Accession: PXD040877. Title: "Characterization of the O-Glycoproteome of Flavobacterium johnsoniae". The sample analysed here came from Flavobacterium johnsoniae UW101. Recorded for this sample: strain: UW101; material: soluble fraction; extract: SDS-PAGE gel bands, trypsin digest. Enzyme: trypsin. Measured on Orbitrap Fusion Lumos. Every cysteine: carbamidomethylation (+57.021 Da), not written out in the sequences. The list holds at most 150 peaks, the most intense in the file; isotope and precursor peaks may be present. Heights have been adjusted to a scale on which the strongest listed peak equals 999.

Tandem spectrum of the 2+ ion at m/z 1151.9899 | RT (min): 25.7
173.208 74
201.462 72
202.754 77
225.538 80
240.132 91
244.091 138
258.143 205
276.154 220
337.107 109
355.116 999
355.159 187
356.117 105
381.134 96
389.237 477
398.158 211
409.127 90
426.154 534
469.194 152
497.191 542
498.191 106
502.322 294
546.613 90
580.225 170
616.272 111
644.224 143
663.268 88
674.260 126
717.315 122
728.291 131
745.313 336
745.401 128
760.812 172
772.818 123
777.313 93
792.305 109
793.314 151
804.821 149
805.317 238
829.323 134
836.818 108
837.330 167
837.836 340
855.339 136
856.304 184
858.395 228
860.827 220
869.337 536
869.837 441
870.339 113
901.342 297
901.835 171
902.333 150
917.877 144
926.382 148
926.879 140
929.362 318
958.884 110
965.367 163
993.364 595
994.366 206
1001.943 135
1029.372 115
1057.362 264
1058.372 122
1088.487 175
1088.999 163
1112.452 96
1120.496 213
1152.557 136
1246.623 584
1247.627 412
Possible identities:
1. CGHAAM(+15.99)M(+15.99)EHPQEFNEILEK, 99%
Modified residues: oxidation on M6 and oxidation on M7
Formula: C96H147N27O33S3
Calculated mass: 2301.9817 Da
Mass error: -7.1 ppm
Intensity explained: 53%
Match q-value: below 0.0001
Residues whose order the peaks leave open: C1-H3, M7-H9, P10-F13, E18-K19
Peak identities: b3 (355.12), b9-CH4SO (993.36), y10 (1246.62), b5 (497.19), b4 (426.15), y3 (389.24), y10 M+1 (1247.63), int(PQEFNE) (745.31), b15++ (901.34), y4 (502.32), b9 (1057.36), y2 (276.15), a4 (398.16), b9-CH4SO M+1 (994.37), y2-H2O (258.14), int(PQE) (355.16), b8-CH4SO (856.30), b6-CH4SO (580.23), a5 (469.19), b6 (644.22), y6 (745.40), b9 M+1 (1058.37), a9 (1029.37), int(PQEFN) (616.27), b3-H2O (337.11), b14++ (836.82), b5 M+1 (498.19), b3 M+1 (356.12)